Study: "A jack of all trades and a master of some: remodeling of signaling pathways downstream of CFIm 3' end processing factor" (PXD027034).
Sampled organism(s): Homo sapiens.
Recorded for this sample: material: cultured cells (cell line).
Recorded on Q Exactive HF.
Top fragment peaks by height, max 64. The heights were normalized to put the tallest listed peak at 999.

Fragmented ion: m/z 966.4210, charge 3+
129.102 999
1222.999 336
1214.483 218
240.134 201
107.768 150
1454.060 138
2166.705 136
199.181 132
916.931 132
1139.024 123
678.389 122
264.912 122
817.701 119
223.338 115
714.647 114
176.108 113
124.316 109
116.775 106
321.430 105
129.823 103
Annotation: nothing assigned
Top hit: no peptide assigned
Observed mass: 2896.241 Da